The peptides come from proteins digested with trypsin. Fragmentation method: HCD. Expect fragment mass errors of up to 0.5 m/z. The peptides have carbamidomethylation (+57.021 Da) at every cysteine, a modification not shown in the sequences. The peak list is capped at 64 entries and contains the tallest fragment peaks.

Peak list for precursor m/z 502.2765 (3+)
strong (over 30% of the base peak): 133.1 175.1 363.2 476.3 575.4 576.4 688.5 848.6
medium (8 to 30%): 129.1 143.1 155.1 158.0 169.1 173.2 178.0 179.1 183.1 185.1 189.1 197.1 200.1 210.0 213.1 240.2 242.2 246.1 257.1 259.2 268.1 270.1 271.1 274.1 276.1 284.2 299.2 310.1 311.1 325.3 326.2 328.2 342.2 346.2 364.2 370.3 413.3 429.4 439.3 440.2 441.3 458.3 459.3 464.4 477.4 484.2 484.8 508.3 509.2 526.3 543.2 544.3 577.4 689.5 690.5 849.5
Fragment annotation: 129.1 b2; 175.1 y1; 200.1 b3; 257.1 b4; 259.2 y2-NH3; 276.1 y2; 342.2 a5; 346.2 y3-NH3; 363.2 y3; 364.2 y3 13C; 370.3 b5; 439.3 b6-H2O; 476.3 y4; 477.4 y4 13C; 575.4 y5; 576.4 y5 13C; 688.5 y6; 689.5 y6 13C; 848.6 y7
Proposed sequence: AGAGLSSLCLVLSTR
Chance of being right: 99%
Other candidates: none
Modified residues: only the fixed ones
Calculated mass: 1503.8079 Da
Mass error: -0.2 ppm
Neutral mass: 1503.808 Da
Order not fixed by the main ion series: A1-G2, S6-L8